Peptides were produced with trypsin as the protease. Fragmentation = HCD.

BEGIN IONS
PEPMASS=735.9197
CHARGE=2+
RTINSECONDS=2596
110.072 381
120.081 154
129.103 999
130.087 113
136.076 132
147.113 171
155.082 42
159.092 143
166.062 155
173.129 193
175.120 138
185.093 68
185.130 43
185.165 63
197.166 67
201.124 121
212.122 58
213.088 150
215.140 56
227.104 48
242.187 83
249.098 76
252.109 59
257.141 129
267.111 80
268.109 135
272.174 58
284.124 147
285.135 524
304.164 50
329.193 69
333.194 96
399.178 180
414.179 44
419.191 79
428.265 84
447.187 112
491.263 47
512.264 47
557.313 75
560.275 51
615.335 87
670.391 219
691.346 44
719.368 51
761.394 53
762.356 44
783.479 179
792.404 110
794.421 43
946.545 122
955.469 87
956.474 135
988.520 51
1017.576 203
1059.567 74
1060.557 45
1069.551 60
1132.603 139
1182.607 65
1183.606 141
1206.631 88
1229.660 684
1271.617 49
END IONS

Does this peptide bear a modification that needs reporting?
Negative.

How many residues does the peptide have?
The peptide has 13 residues.

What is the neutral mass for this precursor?
1469.825 Da, found by subtracting 1.00728 from the m/z and multiplying the difference by 2.

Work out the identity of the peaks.
175.120 y1, 272.174 y2, 329.193 y3, 428.265 y4, 557.313 y5, 670.391 y6, 783.479 y7, 946.545 y8, 1017.576 y9, 1132.603 y10, 1229.660 y11, 615.335 y11^2+, 242.187 b2, 284.124 int PDA, 447.187 int PDAY, 560.275 int PDAYI, 136.076 imm. Y

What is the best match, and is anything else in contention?
KIPDAYIIEVGPR
Probability correct: 0.99
Competing matches: -

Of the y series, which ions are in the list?
y1, y2, y3, y4, y5, y6, y7, y8, y9, y10 and y11.

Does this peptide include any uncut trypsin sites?
1 (after K1).

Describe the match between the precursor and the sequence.
The error is +0.4 ppm, given a calculated m/z of 735.9194.

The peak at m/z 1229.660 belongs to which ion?
Peak at m/z 1229.660, assigned y11: the last 11 residues (PDAYIIEVGPR), charge 1+.